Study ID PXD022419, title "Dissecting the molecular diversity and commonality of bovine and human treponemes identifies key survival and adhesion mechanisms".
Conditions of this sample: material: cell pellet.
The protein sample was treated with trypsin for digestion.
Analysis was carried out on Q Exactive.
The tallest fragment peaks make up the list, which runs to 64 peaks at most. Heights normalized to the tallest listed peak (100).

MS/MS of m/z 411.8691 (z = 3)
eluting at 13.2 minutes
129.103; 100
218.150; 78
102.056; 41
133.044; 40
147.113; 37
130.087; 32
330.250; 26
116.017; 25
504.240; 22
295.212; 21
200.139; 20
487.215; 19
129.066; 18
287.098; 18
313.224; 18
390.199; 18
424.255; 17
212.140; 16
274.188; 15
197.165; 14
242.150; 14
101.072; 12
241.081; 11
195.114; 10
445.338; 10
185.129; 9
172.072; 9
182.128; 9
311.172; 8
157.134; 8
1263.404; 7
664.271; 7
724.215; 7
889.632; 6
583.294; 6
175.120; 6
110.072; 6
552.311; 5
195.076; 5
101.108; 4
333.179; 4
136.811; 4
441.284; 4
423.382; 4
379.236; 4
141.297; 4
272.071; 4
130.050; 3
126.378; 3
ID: KALQEC(+57.02)NGDAK
Probability correct: 99%
Bonds covered: 9 of 10
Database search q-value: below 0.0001
Stretches of unproven order: K1-A2
Annotation:
129.103; 100 "y1-H2O"
218.150; 78 "y2"
102.056; 41 "immonium E"
133.044; 40 "immonium C(cam)"
147.113; 37 "y1"
130.087; 32 "y1-NH3"
330.250; 26 "n/a"
116.017; 25 "n/a"
504.240; 22 "y5"
295.212; 21 "b3-H2O"
200.139; 20 "b2"
487.215; 19 "y5-NH3"
129.066; 18 "n/a"
287.098; 18 "internal NGD"
313.224; 18 "b3"
390.199; 18 "y4"
424.255; 17 "b4-NH3"
212.140; 16 "b4-H2O(2+)"
274.188; 15 "n/a"
197.165; 14 "n/a"
242.150; 14 "internal LQ"
101.072; 12 "immonium Q"
241.081; 11 "n/a"
195.114; 10 "n/a"
445.338; 10 "n/a"
185.129; 9 "internal AL"
172.072; 9 "internal NG"
182.128; 9 "b2-H2O"
311.172; 8 "n/a"
157.134; 8 "internal AL-CO"
1263.404; 7 "n/a"
664.271; 7 "y6"
724.215; 7 "n/a"
889.632; 6 "n/a"
583.294; 6 "n/a"
175.120; 6 "n/a"
110.072; 6 "n/a"
552.311; 5 "b5-H2O"
195.076; 5 "n/a"
101.108; 4 "a1"
333.179; 4 "y3"
136.811; 4 "n/a"
441.284; 4 "b4"
423.382; 4 "n/a"
379.236; 4 "n/a"
141.297; 4 "n/a"
272.071; 4 "n/a"
130.050; 3 "n/a"
126.378; 3 "n/a"